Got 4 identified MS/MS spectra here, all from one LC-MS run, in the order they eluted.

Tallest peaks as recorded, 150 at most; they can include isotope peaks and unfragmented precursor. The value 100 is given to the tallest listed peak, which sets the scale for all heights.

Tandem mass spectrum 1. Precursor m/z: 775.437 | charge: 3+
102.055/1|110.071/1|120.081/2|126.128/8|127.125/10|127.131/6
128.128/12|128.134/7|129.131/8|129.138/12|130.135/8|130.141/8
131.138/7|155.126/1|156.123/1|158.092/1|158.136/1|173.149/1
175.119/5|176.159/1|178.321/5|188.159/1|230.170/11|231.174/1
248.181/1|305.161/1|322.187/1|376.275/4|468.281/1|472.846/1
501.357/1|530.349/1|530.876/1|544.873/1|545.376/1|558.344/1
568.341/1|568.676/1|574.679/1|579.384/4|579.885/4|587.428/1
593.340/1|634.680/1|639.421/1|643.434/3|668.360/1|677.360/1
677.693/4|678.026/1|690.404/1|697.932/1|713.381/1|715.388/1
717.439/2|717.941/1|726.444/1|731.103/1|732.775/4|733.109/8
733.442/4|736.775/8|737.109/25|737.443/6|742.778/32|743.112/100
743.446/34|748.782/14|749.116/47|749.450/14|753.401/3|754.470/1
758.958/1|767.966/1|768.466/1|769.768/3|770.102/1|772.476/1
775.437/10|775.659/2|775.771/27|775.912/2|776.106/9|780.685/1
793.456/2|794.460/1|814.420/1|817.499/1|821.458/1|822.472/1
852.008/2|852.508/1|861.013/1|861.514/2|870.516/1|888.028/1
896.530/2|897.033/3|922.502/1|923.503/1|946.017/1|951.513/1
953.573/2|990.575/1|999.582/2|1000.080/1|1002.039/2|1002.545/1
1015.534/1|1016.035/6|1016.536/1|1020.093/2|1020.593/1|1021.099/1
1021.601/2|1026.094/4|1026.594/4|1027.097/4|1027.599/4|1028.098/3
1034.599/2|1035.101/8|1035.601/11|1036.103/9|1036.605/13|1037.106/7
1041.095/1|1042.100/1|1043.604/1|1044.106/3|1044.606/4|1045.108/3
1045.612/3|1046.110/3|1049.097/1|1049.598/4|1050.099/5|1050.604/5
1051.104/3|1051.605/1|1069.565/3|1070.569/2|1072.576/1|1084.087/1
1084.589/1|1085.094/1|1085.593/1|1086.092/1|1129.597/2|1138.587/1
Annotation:
175.119	y1 +R
322.187	y2 +F
593.340	y5 +SAL
793.456	y7 +TV
922.502	y8 +Q[Deamidated]
1069.565	y9 +F
587.428	b1 +[TMT6plex]-K[TMT6plex]
472.846	b2++ +K[TMT6plex]
501.357	b3++ +G
544.873	b4++ +S
158.092	y1-NH3
305.161	y2-NH3
1138.587	y10-H3PO4
579.384	b5-H3PO4++
717.439	b7-H3PO4++
767.966	b8-H3PO4++
817.499	b9-H3PO4++
861.013	b10-H3PO4++
896.530	b11-H3PO4++
742.778	parent-H3PO4+++
769.768	parent-NH3+++
775.437	parent+++
120.081	immonium F
230.170	cleaved tag
126.128	reporter ion
127.125	reporter ion
127.131	reporter ion
128.128	reporter ion
128.134	reporter ion
129.131	reporter ion
129.138	reporter ion
130.135	reporter ion
130.141	reporter ion
131.138	reporter ion
231.174	cleaved tag M+1
545.376	b4++ M+1
579.885	b5-H3PO4++ M+1
717.941	b7-H3PO4++ M+1
768.466	b8-H3PO4++ M+1
770.102	parent-NH3+++ M+1
794.460	y7 M+1
861.514	b10-H3PO4++ M+1
897.033	b11-H3PO4++ M+1
923.503	y8 M+1
1070.569	y9 M+1
ID: [TMT6plex]-K[TMT6plex]K[TMT6plex]GSS[Phospho]FQ[Deamidated]TVSALFR (0.90)
Formula: C94[13C]12H174N22[15N]3O30P
Monoisotopic mass: 2323.2910 Da

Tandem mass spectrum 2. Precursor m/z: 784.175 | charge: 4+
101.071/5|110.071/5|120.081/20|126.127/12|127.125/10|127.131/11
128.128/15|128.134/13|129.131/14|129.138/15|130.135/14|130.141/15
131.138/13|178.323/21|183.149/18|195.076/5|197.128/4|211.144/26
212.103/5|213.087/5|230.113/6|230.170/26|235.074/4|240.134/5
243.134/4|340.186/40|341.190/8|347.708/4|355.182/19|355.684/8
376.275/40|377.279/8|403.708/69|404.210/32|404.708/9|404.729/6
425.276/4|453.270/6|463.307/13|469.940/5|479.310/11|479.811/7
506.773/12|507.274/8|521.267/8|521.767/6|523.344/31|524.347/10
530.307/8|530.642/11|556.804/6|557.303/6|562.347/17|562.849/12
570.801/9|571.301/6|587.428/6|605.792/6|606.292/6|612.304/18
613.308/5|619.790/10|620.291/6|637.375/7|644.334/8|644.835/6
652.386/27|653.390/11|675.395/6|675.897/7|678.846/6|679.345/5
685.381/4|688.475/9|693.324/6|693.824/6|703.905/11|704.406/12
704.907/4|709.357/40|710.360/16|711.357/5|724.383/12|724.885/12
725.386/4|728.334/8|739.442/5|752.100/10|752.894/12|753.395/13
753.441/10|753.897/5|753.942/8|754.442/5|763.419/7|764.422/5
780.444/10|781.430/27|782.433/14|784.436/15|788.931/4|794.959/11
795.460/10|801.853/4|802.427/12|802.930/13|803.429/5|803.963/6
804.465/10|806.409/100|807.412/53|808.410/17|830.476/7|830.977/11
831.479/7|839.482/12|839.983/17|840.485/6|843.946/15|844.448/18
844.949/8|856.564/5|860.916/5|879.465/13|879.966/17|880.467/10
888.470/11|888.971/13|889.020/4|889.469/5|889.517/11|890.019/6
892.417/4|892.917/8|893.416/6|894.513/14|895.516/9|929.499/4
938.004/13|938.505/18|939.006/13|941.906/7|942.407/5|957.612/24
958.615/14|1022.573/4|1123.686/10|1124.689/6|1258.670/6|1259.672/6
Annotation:
376.275	y1 +K[TMT6plex]
463.307	y2 +S
612.304	y3 +C[Methylthio]
709.357	y4 +P
355.182	y4++
806.409	y5 +P
403.708	y5++
1258.670	y9
587.428	b1 +[TMT6plex]-K[TMT6plex]
688.475	b2 +T
856.564	b4 +PA
957.612	b5 +T
479.310	b5++
724.383	b9++
752.894	b10++ +G
802.427	b11++ +V
888.470	b13++ +TA
938.004	b14++ +V
1123.686	b7-H3PO4
562.347	b7-H3PO4++
675.395	b9-H3PO4++
703.905	b10-H3PO4++
753.441	b11-H3PO4++
803.963	b12-H3PO4++
843.946	b12-H2O++
839.482	b13-H3PO4++
879.465	b13-H2O++
889.020	b14-H3PO4++
929.499	b14-NH3++
183.149	internal PL-CO
197.128	internal VP
211.144	internal PL
243.134	internal LE
340.186	internal PLE
453.270	internal PLEI
230.170	cleaved tag
126.127	reporter ion
127.125	reporter ion
127.131	reporter ion
128.128	reporter ion
128.134	reporter ion
129.131	reporter ion
129.138	reporter ion
130.135	reporter ion
130.141	reporter ion
131.138	reporter ion
341.190	internal PLE M+1
355.684	y4++ M+1
377.279	y1 M+1
404.210	y5++ M+1
404.708	y5++ M+2
479.811	b5++ M+1
562.849	b7-H3PO4++ M+1
613.308	y3 M+1
675.897	b9-H3PO4++ M+1
704.406	b10-H3PO4++ M+1
704.907	b10-H3PO4++ M+2
710.360	y4 M+1
711.357	y4 M+2
724.885	b9++ M+1
725.386	b9++ M+2
753.395	b10++ M+1
753.897	b10++ M+2
753.942	b11-H3PO4++ M+1
754.442	b11-H3PO4++ M+2
802.930	b11++ M+1
803.429	b11++ M+2
804.465	b12-H3PO4++ M+1
807.412	y5 M+1
808.410	y5 M+2
839.983	b13-H3PO4++ M+1
840.485	b13-H3PO4++ M+2
844.448	b12-H2O++ M+1
844.949	b12-H2O++ M+2
879.966	b13-H2O++ M+1
880.467	b13-H2O++ M+2
888.971	b13++ M+1
889.469	b13++ M+2
889.517	b14-H3PO4++ M+1
890.019	b14-H3PO4++ M+2
938.505	b14++ M+1
939.006	b14++ M+2
958.615	b5 M+1
1124.689	b7-H3PO4 M+1
1259.672	y9 M+1
ID: [TMT6plex]-K[TMT6plex]TPATPS[Phospho]PEGVTAVPLEIPPC[Methylthio]SK[TMT6plex] isolated at M+1 (0.99)
Formula: C128[13C]12H234N28[15N]3O42PS2
Monoisotopic mass: 3131.6620 Da
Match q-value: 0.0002
Organism: Mus musculus

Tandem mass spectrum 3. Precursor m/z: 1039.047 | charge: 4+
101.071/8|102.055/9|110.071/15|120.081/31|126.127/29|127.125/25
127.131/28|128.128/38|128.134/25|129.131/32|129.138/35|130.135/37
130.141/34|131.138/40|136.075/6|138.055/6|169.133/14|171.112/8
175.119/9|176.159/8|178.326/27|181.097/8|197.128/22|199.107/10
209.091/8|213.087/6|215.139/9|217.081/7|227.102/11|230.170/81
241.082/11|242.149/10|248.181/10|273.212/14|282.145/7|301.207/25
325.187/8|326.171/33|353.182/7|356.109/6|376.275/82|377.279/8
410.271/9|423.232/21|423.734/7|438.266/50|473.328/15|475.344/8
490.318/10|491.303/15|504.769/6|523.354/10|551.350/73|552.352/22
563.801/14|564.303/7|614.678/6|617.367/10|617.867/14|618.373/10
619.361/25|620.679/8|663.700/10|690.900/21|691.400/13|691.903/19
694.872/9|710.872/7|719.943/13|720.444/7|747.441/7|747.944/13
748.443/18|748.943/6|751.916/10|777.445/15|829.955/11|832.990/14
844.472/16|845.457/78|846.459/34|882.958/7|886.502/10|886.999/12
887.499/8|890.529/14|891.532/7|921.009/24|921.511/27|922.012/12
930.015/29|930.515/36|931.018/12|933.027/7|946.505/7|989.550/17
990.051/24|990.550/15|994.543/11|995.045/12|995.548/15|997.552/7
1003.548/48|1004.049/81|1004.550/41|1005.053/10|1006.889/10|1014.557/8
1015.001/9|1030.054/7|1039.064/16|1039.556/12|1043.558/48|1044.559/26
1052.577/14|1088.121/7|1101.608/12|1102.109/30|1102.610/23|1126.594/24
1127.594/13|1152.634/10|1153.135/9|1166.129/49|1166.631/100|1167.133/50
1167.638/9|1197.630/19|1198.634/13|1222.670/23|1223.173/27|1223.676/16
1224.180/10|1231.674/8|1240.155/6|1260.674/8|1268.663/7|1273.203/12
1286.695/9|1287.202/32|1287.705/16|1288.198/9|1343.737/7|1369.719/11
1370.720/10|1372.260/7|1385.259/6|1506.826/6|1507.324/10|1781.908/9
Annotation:
376.275	y1 +K[TMT6plex]
491.303	y2 +N[Deamidated]
619.361	y3 +Q
845.457	y5 +PE
423.232	y5++
946.505	y6 +T
1043.558	y7 +P
301.207	b1 +[TMT6plex]-A
438.266	b2 +H
551.350	b3 +L
777.445	b5 +PE
890.529	b6 +L
1260.674	b10
829.955	b13++ +REL
886.502	b14++ +L
930.015	b15++ +S
1003.548	b16++ +F
1101.608	b18++ +PV
1166.129	b19++ +E
1222.670	b20++ +I
1126.594	y8-H2O
563.801	y8-H2O++
1197.630	y9-H2O
1268.663	y10-H2O
1369.719	y11-H3PO4
921.009	b15-H2O++
994.543	b16-H2O++
273.212	a1
410.271	a2
523.354	a3
169.133	internal PV-CO
171.112	internal TP-CO
181.097	internal TP-H2O
197.128	internal PV
199.107	internal TP
209.091	internal PE-H2O
227.102	internal PE
242.149	internal IQ
326.171	internal PVE
101.071	immonium Q
102.055	immonium E
110.071	immonium H
120.081	immonium F
230.170	cleaved tag
126.127	reporter ion
127.125	reporter ion
127.131	reporter ion
128.128	reporter ion
128.134	reporter ion
129.131	reporter ion
129.138	reporter ion
130.135	reporter ion
130.141	reporter ion
131.138	reporter ion
377.279	y1 M+1
423.734	y5++ M+1
552.352	b3 M+1
564.303	y8-H2O++ M+1
846.459	y5 M+1
886.999	b14++ M+1
887.499	b14++ M+2
891.532	b6 M+1
921.511	b15-H2O++ M+1
922.012	b15-H2O++ M+2
930.515	b15++ M+1
931.018	b15++ M+2
995.045	b16-H2O++ M+1
995.548	b16-H2O++ M+2
1004.049	b16++ M+1
1004.550	b16++ M+2
1005.053	b16++ M+3
1044.559	y7 M+1
1102.109	b18++ M+1
1102.610	b18++ M+2
1127.594	y8-H2O M+1
1166.631	b19++ M+1
1167.133	b19++ M+2
1167.638	b19++ M+3
1198.634	y9-H2O M+1
1223.173	b20++ M+1
1223.676	b20++ M+2
1224.180	b20++ M+3
1370.720	y11-H3PO4 M+1
ID: [TMT6plex]-AHLPELPSADRELLSFPVEIQIT[Phospho]AATPTPEQN[Deamidated]K[TMT6plex] isolated at M+1 (0.85) / [TMT6plex]-AHLPELPSADRELLSFPVEIQIT[Phospho]AATPTPEQ[Deamidated]NK[TMT6plex] isolated at M+1 (0.05)
Formula: C177[13C]8H298N43[15N]2O60P
Monoisotopic mass: 4151.1597 Da
Organism: Mus musculus

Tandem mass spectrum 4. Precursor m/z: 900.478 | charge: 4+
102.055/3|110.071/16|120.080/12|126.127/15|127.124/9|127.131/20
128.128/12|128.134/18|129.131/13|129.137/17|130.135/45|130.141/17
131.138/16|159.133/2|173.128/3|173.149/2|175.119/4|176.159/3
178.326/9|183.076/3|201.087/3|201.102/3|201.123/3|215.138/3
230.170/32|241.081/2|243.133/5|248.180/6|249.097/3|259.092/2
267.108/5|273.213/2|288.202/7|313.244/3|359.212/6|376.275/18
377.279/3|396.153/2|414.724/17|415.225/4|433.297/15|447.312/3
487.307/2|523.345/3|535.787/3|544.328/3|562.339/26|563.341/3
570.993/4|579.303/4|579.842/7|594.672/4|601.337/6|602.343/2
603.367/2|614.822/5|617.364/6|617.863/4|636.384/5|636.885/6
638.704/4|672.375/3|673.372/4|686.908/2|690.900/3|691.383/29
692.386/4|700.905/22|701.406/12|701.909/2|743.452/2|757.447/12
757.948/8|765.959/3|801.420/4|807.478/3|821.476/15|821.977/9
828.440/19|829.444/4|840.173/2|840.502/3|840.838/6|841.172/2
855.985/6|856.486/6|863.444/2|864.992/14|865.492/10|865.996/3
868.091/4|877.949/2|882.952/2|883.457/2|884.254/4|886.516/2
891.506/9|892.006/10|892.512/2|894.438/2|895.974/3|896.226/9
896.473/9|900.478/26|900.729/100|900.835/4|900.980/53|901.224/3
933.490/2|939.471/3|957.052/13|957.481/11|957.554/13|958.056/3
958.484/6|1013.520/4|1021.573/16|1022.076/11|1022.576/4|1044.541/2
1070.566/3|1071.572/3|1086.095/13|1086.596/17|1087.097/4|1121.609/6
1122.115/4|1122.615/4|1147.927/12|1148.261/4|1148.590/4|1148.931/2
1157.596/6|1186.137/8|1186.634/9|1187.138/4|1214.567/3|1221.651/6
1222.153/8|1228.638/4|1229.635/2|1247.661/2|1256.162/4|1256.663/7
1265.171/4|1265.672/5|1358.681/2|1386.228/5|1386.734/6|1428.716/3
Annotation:
376.275	y1 +K[TMT6plex]
433.297	y2 +G
562.339	y3 +E
691.383	y4 +E
828.440	y5 +H
414.724	y5++
957.481	y6 +E
1070.566	y7 +L
535.787	y7++
1157.596	y8 +S
579.303	y8++
1228.638	y9 +A
614.822	y9++
1428.716	y11 +AE
933.490	y21+++
359.212	b1 +[TMT6plex]-Q[Deamidated]
601.337	b3 +LE
672.375	b4 +A
801.420	b5 +E
579.842	b6++ +K[TMT6plex]
636.384	b7++ +L
700.905	b8++ +E
757.447	b9++ +L
821.476	b10++ +Q
864.992	b11++ +S
957.052	b13++ +AL
1021.573	b14++ +E
1086.095	b15++ +E
1121.609	b16++ +A
1186.137	b17++ +E
1221.651	b18++ +A
1265.171	b19++ +S
1386.228	b21++ +LE
544.328	y3-H2O
673.372	y4-H2O
939.471	y6-H2O
855.985	b11-H2O++
891.506	b12-H2O++
1256.162	b19-H2O++
1256.663	b19-NH3++
895.974	parent-H2O++++
896.226	parent-NH3++++
900.478	parent++++
173.128	internal SL-CO
183.076	internal EA-H2O
201.087	internal EA
201.123	internal SL
215.138	internal LE-CO
241.081	internal EE-H2O
243.133	internal LE
249.097	internal EH-H2O
259.092	internal EE
267.108	internal EH
396.153	internal EHE
487.307	internal EK[TMT6plex]
102.055	immonium E
110.071	immonium H
230.170	cleaved tag
126.127	reporter ion
127.124	reporter ion
127.131	reporter ion
128.128	reporter ion
128.134	reporter ion
129.131	reporter ion
129.137	reporter ion
130.135	reporter ion
130.141	reporter ion
131.138	reporter ion
377.279	y1 M+1
415.225	y5++ M+1
563.341	y3 M+1
602.343	b3 M+1
636.885	b7++ M+1
692.386	y4 M+1
701.406	b8++ M+1
701.909	b8++ M+2
757.948	b9++ M+1
821.977	b10++ M+1
829.444	y5 M+1
856.486	b11-H2O++ M+1
865.492	b11++ M+1
865.996	b11++ M+2
892.006	b12-H2O++ M+1
892.512	b12-H2O++ M+2
896.473	parent-NH3++++ M+1
900.729	parent++++ M+1
900.980	parent++++ M+2
901.224	parent++++ M+3
957.554	b13++ M+1
958.056	b13++ M+2
958.484	y6 M+1
1022.076	b14++ M+1
1022.576	b14++ M+2
1071.572	y7 M+1
1086.596	b15++ M+1
1087.097	b15++ M+2
1122.115	b16++ M+1
1122.615	b16++ M+2
1186.634	b17++ M+1
1187.138	b17++ M+2
1222.153	b18++ M+1
1229.635	y9 M+1
1265.672	b19++ M+1
1386.734	b21++ M+1
ID: [TMT6plex]-Q[Deamidated]LEAEK[TMT6plex]LELQSALEEAEASLEHEEGK[TMT6plex] (0.99)
Formula: C147[13C]12H259N34[15N]3O56
Monoisotopic mass: 3597.8870 Da
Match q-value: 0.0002
Organism: Mus musculus

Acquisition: The sample under study is from Mus musculus. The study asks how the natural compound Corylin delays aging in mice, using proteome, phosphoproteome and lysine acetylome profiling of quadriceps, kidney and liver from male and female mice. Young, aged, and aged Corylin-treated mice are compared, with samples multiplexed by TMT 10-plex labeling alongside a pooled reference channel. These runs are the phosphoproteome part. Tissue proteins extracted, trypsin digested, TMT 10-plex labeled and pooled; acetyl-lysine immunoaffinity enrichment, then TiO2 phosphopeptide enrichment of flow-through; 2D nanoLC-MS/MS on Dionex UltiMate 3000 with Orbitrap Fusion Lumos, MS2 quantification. Experimental condition: strain: C57BL/6J; material: quadriceps muscle; extract: TiO2 phosphopeptide enrichment (acetyl-lysine flow-through); sex: female; mixed groups: young, aged, aged + Corylin, pooled reference. For digestion, trypsin was used. The spectra were recorded on Orbitrap Fusion Lumos.